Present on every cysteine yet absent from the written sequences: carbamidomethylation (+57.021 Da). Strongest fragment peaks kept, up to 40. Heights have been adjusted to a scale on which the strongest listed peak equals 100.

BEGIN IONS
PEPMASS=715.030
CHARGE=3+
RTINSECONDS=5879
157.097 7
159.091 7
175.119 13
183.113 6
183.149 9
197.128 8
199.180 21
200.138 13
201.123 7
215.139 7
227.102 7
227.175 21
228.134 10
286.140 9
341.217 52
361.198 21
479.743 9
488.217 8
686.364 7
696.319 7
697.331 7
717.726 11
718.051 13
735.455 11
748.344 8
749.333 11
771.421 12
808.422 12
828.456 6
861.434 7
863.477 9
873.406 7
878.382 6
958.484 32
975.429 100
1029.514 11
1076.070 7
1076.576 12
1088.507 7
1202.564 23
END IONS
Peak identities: [(175.119, "y(1)+"), (748.344, "y(6)+"), (861.434, "y(7)+"), (958.484, "y(8)+"), (479.743, "y(8)++"), (1029.514, "y(9)+"), (873.406, "b(8)+"), (201.123, "a(2)+")]
Candidate: LDSDISLEIQAPLEDEVTR
How sure: 0.90
PTMs: none; Molecular formula: C91H151N23O36; Matched intensity: 17%; Backbone bonds with an ion: 6 of 18; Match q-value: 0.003; Source protein: [Pyruvate dehydrogenase [acetyl-transferring]]-phosphatase 2, mitochondrial (Pdp2, Q504M2); Protein positions: 241-259; Protein's organism: Mus musculus; Precursor neutral mass: 2142.068 Da; Order not fixed by the main ion series: L1-E8, I9-Q10, E14-T18

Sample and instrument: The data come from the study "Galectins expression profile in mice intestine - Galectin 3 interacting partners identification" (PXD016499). The sample was obtained from Mus musculus. Sample details: strain: C57BL/6; material: jejunum enterocytes. Peptides were generated by digestion with trypsin. Fragment ions were generated by HCD.